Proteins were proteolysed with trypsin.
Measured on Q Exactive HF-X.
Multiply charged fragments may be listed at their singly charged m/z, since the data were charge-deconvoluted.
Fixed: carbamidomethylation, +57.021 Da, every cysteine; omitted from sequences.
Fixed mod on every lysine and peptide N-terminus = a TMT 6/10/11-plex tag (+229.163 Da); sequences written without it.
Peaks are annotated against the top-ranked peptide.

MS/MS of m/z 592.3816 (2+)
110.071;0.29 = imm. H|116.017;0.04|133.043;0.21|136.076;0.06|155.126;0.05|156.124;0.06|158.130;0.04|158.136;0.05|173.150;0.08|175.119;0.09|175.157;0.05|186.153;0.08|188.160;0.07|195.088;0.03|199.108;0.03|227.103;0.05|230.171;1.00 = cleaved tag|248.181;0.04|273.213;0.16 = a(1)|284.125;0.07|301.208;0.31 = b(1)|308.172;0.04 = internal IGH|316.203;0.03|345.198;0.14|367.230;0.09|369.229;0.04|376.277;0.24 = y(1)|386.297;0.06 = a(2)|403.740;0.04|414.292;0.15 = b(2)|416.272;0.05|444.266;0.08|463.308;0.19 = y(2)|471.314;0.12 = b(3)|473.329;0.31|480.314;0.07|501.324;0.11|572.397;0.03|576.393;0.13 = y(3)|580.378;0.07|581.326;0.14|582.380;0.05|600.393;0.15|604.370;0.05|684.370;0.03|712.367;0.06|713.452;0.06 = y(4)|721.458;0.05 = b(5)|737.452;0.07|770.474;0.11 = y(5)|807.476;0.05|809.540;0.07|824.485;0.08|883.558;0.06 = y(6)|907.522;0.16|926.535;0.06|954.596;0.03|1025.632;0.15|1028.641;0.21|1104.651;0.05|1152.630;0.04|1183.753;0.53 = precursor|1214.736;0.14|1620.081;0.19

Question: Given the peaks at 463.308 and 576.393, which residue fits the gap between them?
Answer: Difference 113.085, in line with leucine or isoleucine (L/I) (residue mass 113.084).

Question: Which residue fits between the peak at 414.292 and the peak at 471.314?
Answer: The gap amounts to 57.022; the matching residue is glycine (G) at residue mass 57.021.

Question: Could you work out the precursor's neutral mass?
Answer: Mass (neutral) 1182.749 Da, computed as (m/z − 1.00728) × 2.

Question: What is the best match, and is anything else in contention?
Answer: AIGHLSK
Estimated confidence: firm

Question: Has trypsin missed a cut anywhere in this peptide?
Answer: Zero.